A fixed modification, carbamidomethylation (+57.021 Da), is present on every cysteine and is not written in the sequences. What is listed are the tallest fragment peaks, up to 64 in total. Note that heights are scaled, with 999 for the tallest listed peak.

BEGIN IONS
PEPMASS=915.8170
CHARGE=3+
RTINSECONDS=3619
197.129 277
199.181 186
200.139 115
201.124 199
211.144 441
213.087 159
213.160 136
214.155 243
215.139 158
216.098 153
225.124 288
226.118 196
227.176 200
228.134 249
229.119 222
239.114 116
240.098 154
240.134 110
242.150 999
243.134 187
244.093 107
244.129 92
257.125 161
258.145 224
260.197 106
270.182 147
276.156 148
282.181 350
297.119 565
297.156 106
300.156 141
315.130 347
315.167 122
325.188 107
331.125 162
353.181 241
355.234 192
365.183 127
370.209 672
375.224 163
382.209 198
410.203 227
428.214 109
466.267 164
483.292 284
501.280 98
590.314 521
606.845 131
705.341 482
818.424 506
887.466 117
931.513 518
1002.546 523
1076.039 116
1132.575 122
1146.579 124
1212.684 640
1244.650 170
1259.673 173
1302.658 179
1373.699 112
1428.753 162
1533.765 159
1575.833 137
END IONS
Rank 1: IQQLIEMADKFSEPLALLDSQVEK (0.99)
Modifications: none; Error: -0.5 ppm; Cleavages seen: 13 of 23; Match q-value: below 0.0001; From protein: Flagellar assembly protein FliH (fliH, B6EJD6); Species: Aliivibrio salmonicida
Peaks accounted for: {"242.150": "b2", "370.209": "b3", "1212.684": "y11", "1002.546": "y9", "590.314": "y5", "931.513": "y8", "818.424": "y7", "705.341": "y6", "211.144": "PL internal", "282.181": "PLA internal", "225.124": "b2-NH3", "483.292": "b4", "228.134": "QV internal", "214.155": "a2", "353.181": "b3-NH3", "258.145": "y2-H2O", "229.119": "LD internal", "227.176": "LI internal", "201.124": "LD-CO internal", "355.234": "QLI internal", "243.134": "IE internal", "199.181": "LI-CO internal", "375.224": "y3", "1428.753": "y13", "331.125": "DSQ internal", "257.125": "QQ internal", "1533.765": "b13", "215.139": "IE-CO internal", "216.098": "SQ internal", "276.156": "y2", "1575.833": "y14", "606.845": "y11^2", "315.167": "ADK internal", "200.139": "QV-CO internal", "244.129": "DK internal"}

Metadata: This sample is of Aliivibrio salmonicida LFI1238 origin. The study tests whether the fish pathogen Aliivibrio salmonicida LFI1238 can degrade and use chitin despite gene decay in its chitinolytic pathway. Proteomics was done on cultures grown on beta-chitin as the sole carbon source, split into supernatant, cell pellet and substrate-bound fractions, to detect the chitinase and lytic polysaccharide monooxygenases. Experimental condition: strain: LFI1238; medium: minimal medium with 1% beta-chitin as sole carbon source; time: mid-exponential phase. Digest: trypsin. Fragment spectra were generated by HCD and measured on Q Exactive.